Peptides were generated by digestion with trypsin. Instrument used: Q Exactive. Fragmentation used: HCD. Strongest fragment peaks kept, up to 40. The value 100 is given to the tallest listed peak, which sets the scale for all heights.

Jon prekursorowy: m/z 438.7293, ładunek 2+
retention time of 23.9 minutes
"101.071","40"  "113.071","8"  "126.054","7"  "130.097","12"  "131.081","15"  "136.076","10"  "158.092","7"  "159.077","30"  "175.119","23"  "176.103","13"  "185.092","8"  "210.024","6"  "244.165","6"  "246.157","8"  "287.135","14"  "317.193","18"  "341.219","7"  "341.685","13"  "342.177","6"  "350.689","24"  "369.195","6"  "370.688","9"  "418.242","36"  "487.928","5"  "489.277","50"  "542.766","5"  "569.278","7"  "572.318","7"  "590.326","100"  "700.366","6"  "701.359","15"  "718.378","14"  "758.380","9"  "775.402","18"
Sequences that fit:
- TGQTATAAR, 99%
Mods: none
Theoretical neutral mass: 875.4461 Da
Precursor mass error: -2.3 ppm
Matched intensity: 77%
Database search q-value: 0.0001
Residues the ladder does not order: none
Peaks accounted for:
immonium Q: 101.071
a2: 131.081
y1-NH3: 158.092
b2: 159.077
y1: 175.119
y2: 246.157
b3: 287.135
y3: 317.193
y7-H2O++: 350.689
y4: 418.242
y5: 489.277
y6-H2O: 572.318
y6: 590.326
y7-H2O: 700.366
y7-NH3: 701.359
y7: 718.378
y8-NH3: 758.380
y8: 775.402